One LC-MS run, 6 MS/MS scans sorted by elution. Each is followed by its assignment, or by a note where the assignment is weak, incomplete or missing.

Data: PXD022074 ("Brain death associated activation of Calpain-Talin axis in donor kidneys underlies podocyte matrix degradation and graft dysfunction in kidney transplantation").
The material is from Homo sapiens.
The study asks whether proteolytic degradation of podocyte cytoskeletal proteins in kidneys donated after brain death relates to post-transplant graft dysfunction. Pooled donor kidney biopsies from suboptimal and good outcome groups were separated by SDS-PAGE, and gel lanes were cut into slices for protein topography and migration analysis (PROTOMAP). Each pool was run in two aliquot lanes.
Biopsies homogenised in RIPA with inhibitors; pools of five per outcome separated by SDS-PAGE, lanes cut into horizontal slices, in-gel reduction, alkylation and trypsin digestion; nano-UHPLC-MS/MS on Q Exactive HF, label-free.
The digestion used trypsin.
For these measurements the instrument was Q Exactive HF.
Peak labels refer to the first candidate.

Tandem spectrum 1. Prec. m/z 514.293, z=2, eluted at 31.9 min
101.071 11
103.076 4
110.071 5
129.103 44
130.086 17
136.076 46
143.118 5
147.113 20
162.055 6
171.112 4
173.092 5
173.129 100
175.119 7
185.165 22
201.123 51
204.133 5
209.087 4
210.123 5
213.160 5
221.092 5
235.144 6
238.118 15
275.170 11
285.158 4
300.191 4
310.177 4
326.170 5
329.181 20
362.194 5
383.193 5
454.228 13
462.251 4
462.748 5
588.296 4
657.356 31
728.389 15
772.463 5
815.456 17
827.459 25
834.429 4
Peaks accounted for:
147.113 y1+ +K
204.133 y2+ +G
275.170 y3+ +A
657.356 y7+
329.181 y7++
728.389 y8+ +A
827.459 y9+ +V
201.123 b2+ +TV
300.191 b3+ +V
129.103 y1-H2O+
130.086 y1-NH3+
173.129 a2+
143.118 int VA-CO
171.112 int VA
383.193 int VAPS(fo)
454.228 int PS(fo)AVA
Candidate: TVVAPS(fo)AVAGK (confidence 0.85) or something else (confidence 0.15)
Modifications: formylation on S6
Bond coverage: 6 of 10
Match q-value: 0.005
Observed mass: 1026.571 Da
Residues the ladder does not order: T1-V2, P5-V8

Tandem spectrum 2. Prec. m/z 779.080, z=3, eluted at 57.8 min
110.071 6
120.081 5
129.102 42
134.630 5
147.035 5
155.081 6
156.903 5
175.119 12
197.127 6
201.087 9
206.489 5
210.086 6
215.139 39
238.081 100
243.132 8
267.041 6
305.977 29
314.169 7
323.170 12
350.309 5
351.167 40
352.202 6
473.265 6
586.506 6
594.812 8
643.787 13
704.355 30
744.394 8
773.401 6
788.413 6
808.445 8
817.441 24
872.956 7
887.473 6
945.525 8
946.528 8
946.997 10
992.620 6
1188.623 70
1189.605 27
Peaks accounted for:
175.119 y1+ +R
704.355 y6+
817.441 y7+ +I
945.525 y8+ +K
473.265 y8++
744.394 y13++
808.445 y14++ +K
872.956 y15++ +E
946.528 y16++ +F
243.132 b2+ +EL
314.169 b3+ +A
215.139 a2+
120.081 imm F
Candidate: ELAEFEKLSDQVKISEEALR with an M+1 precursor (confidence 0.90)
Modifications: none
Bond coverage: 10 of 19
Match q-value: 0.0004
Observed mass: 2334.218 Da (M+1 peak)
Residues the ladder does not order: E1-L2, L8-V12, S15-L19

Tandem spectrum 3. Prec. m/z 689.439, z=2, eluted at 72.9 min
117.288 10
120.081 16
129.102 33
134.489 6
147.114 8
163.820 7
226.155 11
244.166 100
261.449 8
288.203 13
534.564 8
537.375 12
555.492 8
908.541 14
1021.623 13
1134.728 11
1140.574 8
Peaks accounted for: none
Candidate: none found
Observed mass: 1376.863 Da

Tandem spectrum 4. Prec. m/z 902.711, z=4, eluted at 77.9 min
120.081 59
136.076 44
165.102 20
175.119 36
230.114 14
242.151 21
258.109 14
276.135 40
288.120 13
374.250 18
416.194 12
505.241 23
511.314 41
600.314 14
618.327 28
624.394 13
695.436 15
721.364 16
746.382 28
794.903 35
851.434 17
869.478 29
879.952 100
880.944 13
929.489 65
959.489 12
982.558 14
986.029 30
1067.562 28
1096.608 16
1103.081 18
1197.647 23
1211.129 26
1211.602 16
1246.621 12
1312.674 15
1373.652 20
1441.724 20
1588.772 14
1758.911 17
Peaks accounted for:
175.119 y1+ +R
374.250 y3+ +AK
511.314 y4+ +H
624.394 y5+ +I
695.436 y6+ +A
869.478 y7+ +C(pam)
982.558 y8+ +L
1096.608 y9+ +N
1197.647 y10+ +T
1312.674 y11+ +D
1441.724 y12+ +E
721.364 y12++
1588.772 y13+ +F
794.903 y13++
851.434 y14++ +L
1758.911 y15+ +G
879.952 y15++
929.489 y16++ +V
986.029 y17++ +L
1067.562 y18++ +Y
1103.081 y19++ +A
1211.129 y21++ +SE
1246.621 y22++ +A
276.135 b2+ +FQ
505.241 b5+ +SAA
618.327 b6+ +I
746.382 b8+ +GA
416.194 b4-H2O+
600.314 b6-H2O+
230.114 int SAA
242.151 int LQ
258.109 int QE
288.120 int EAS
120.081 imm F
136.076 imm Y
Candidate: FQSAAIGALQEASEAYLVGLFEDTNLC(pam)AIHAKR (confidence 0.90)
Modifications: propionamide on C27
Bond coverage: 24 of 32
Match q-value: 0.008
Observed mass: 3606.815 Da
Residues the ladder does not order: F1-Q2, S3-A5, G7-A8, L9-E11, S13-E14, A31-K32

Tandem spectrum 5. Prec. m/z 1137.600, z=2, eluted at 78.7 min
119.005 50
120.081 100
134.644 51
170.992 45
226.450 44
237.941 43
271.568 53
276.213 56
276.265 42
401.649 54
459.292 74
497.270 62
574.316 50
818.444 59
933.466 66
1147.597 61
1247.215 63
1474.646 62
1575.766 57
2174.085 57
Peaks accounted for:
459.292 y5+
574.316 y6+ +D
818.444 y8+ +ML
933.466 y9+ +D
1147.597 y11+ +TL
497.270 b5-H2O+
Candidate: SSVQLLAEEAVTLDMLDLGAAK (confidence 0.90)
Modifications: none
Bond coverage: 5 of 21
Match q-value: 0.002
Observed mass: 2273.185 Da
Residues the ladder does not order: S1-V11, T12-L13, M15-L16, L18-K22

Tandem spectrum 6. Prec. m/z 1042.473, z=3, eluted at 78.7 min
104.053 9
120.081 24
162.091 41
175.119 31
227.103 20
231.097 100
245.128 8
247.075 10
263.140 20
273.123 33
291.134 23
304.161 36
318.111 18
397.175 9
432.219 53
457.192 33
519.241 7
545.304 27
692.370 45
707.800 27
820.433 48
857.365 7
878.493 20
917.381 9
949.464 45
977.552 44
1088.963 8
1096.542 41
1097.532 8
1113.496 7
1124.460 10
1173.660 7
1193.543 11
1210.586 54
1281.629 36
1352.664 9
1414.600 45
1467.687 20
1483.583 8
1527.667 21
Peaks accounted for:
175.119 y1+ +R
304.161 y2+ +E
432.219 y3+ +Q
545.304 y4+ +L
692.370 y5+ +F
820.433 y6+ +Q
949.464 y7+ +E
1096.542 y8+ +F
1210.586 y9+ +N
1281.629 y10+ +A
1352.664 y11+ +A
1467.687 y12+ +D
291.134 b2+ +(ac)-FT
519.241 b4+ +LD
917.381 b7+ +C(cam)TH
1113.496 b9+ +PV
1414.600 b12+ +EDG
707.800 b12++
1527.667 b13+ +I
1088.963 b19++
1193.543 y9-NH3+
273.123 b2-H2O+
162.091 a1+
263.140 a2+
247.075 int MD
318.111 int MDA
104.053 imm M
120.081 imm F
Candidate: (ac)-FTLDC(cam)THPVEDGIMDAANFEQFLQER (confidence 0.80) or something else (confidence 0.20)
Observed mass: 3124.397 Da